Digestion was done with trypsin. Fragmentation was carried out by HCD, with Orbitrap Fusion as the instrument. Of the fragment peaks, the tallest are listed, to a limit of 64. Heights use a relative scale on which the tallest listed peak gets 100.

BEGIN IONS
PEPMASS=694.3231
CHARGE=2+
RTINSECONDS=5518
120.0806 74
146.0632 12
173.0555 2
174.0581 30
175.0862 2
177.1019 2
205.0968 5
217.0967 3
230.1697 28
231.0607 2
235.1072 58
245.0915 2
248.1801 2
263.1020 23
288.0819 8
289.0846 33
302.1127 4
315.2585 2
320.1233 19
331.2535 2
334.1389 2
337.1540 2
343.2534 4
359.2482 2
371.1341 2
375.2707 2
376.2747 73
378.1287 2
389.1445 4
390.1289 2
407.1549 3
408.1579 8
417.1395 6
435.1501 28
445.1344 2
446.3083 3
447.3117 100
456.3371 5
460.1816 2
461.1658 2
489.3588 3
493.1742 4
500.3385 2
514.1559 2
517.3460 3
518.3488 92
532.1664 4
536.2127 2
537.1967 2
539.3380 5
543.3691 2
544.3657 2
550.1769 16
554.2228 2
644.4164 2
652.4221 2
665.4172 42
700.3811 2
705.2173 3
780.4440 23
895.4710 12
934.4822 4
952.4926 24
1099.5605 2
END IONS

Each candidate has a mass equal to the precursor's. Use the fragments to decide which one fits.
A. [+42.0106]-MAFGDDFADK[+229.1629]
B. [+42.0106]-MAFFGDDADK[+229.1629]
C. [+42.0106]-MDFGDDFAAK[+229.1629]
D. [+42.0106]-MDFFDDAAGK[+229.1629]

Result: C, [+42.0106]-MDFGDDFAAK[+229.1629].

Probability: 99%
Peak annotations: y1 +K[+229.1629] (376.2747) | y2 +A (447.3117) | y3 +A (518.3488) | y4 +F (665.4172) | y5 +D (780.4440) | y6 +D (895.4710) | y7 +G (952.4926) | y8 +F (1099.5605) | b1 +[+42.0106]-M (174.0581) | b2 +D (289.0846) | b4 +FG (493.1742) | y1-NH3 (359.2482) | y3-H2O (500.3385) | y7-H2O (934.4822) | b6-H2O (705.2173) | a1 (146.0632) | a3 (408.1579) | int. GD (173.0555) | int. FG-CO (177.1019) | int. FG (205.0968) | int. DD (231.0607) | int. DF-CO (235.1072) | int. DF (263.1020) | int. GDD (288.0819) | int. DFG (320.1233) | int. DFA (334.1389) | int. DDF (378.1287) | int. DFGD (435.1501) | immonium F (120.0806) | tag ion (230.1697)